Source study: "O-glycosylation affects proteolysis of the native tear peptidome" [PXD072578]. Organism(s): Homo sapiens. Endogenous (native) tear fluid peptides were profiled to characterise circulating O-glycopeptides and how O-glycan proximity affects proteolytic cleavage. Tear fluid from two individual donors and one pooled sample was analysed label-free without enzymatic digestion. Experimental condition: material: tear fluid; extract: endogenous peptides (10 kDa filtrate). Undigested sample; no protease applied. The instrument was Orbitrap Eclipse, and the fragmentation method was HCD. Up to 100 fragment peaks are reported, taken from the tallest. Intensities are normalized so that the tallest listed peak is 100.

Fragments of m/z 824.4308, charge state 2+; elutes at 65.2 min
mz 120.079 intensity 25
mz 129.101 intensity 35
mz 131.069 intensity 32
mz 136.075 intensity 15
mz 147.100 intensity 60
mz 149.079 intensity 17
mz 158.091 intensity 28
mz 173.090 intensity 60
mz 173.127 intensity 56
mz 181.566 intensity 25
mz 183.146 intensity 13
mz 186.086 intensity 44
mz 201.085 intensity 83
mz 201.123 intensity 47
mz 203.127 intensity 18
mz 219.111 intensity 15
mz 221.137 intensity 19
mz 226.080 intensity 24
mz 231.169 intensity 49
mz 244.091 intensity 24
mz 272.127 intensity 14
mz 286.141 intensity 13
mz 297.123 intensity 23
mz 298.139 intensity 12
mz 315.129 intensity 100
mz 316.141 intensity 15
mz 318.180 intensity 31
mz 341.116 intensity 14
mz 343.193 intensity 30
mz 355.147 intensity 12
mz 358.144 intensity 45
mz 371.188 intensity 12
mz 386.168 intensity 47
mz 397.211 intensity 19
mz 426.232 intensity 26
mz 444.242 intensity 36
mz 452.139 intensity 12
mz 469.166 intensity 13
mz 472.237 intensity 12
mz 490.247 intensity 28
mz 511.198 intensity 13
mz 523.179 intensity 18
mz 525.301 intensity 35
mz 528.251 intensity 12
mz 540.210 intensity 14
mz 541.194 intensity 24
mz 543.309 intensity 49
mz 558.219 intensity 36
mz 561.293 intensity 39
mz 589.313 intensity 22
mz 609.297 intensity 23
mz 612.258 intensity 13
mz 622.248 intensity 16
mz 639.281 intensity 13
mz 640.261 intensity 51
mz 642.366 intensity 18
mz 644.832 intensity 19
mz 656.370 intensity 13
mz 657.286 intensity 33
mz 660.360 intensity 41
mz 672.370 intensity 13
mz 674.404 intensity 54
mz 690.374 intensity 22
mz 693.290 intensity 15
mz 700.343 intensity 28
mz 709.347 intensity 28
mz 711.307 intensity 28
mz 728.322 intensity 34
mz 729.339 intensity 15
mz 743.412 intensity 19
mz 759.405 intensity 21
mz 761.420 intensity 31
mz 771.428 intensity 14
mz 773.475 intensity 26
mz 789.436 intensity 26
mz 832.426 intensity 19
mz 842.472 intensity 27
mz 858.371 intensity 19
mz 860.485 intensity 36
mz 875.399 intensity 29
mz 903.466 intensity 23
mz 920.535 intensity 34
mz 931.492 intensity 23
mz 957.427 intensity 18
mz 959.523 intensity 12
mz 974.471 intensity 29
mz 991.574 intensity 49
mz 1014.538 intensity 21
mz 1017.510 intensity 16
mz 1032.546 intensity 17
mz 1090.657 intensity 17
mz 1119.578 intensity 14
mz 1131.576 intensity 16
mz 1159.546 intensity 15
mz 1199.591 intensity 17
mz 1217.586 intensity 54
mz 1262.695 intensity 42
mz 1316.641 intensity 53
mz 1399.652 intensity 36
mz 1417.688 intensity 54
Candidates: {"AENAGDVAFVKDVTVL": "secure, 99%"}
PTMs: none | Formula: C73H118N18O25 | Calculated monoisotopic mass: 1646.8516 Da | Mass error: -2.7 ppm | Matched intensity: 55% | Backbone bonds with an ion: 11 of 15 | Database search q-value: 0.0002 | Protein match: Lactotransferrin (LTF, P02788)
Peak assignments:
y2	231.169
y6	674.404
y7	773.475
y8	920.535
y9	991.574
y10	1090.657
y12	1262.695
b2	201.085
b3	315.129
b4	386.168
b6	558.219
b7	657.286
b8	728.322
b9	875.399
b10	974.471
b12	1217.586
b12 2+	609.297
b13	1316.641
b14	1417.688
b14 2+	709.347
b3-H2O	297.123
b6-H2O	540.210
b6-NH3	541.194
b7-H2O	639.281
b7-NH3	640.261
b8-NH3	711.307
b9-NH3	858.371
b10-NH3	957.427
b12-H2O	1199.591
b14-H2O 2+	700.343
a2	173.090
internal-NA-CO	158.091
internal-VT-CO	173.127
internal-NA	186.086
internal-VT	201.123
internal-AF	219.111
internal-EN-H2O	226.080
internal-EN	244.091
internal-DVA	286.141
internal-VAF	318.180
internal-KDVT	444.242
immonium F	120.079